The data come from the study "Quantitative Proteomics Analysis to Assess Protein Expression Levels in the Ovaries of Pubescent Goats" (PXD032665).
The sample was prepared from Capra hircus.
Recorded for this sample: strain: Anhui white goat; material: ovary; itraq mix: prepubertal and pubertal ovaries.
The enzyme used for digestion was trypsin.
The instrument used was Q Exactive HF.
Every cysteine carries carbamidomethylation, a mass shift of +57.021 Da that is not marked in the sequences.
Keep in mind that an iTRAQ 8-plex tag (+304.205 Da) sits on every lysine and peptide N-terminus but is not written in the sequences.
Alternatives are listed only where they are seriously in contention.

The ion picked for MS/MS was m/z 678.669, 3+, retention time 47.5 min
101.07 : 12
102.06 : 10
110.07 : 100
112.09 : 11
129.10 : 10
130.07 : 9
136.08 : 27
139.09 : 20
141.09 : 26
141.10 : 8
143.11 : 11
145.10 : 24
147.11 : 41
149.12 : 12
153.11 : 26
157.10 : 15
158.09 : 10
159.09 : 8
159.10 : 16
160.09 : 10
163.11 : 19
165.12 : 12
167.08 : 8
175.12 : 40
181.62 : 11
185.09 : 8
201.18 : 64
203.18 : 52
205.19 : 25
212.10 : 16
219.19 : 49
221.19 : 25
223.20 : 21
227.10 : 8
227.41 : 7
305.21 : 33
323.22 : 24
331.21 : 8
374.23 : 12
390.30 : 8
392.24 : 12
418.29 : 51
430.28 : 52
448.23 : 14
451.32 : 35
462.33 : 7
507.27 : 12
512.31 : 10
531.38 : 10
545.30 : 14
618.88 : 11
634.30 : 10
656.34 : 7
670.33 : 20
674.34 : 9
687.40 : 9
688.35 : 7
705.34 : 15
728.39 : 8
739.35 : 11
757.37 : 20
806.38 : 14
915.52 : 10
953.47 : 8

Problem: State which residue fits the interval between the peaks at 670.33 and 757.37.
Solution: The gap is 87.04, which matches serine (S), residue mass 87.03.

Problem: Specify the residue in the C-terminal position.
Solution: R, that is, arginine.

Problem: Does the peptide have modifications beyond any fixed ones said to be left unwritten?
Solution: No reportable modification.

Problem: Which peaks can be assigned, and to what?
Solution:
  175.12 y1
  448.23 y3
  634.30 y5
  705.34 y6
  806.38 y7
  392.24 b1
  670.33 b3
  757.37 b4
  158.09 y1-NH3
  739.35 b4-H2O
  112.09 immonium R-NH3
  136.08 immonium Y

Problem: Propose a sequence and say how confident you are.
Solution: SYDSLPNFTAADCLR - near certain, 99%

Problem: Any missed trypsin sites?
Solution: Count: 0.

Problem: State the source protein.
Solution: Family with sequence similarity 91 member A1 (FAM91A1, A0A452DYX3), residues 111 to 125 (shared; other genes: 3).

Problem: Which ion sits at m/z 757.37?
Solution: Assignment for m/z 757.37: b4, i.e. the first 4 residues (SYDS), charge 1+.